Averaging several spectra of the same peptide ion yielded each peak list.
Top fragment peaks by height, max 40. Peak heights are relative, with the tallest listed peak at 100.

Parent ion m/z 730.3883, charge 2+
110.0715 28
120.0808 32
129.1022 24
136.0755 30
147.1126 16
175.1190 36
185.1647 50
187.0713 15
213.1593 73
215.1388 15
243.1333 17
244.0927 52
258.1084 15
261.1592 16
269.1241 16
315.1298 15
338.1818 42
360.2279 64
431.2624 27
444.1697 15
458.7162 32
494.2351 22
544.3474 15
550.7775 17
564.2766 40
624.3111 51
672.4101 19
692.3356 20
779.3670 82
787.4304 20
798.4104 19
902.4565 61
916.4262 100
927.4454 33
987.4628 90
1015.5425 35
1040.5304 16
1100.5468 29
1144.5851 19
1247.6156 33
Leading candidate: LVFLAHSQPEYR 99%
Modified residues: none; Matched intensity: 69%; Bonds covered: 9 of 11; Protein: Uncharacterized protein YbgA (ybgA, P24252); Protein positions: 42-53
Annotated peaks: 110.0715 [immonium H] | 120.0808 [immonium F] | 136.0755 [immonium Y] | 175.1190 [y1] | 185.1647 [a2] | 213.1593 [b2] | 261.1592 [int FL] | 338.1818 [y2] | 360.2279 [b3] | 431.2624 [int VFLA] | 458.7162 [y7 2+] | 494.2351 [y8 2+] | 544.3474 [b5] | 550.7775 [y9 2+] | 564.2766 [y4] | 624.3111 [y10 2+] | 692.3356 [y5] | 779.3670 [y6] | 916.4262 [y7] | 987.4628 [y8] | 1100.5468 [y9] | 1247.6156 [y10]

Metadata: Sample source (organism): Escherichia coli. MS/MS fragmentation: HCD.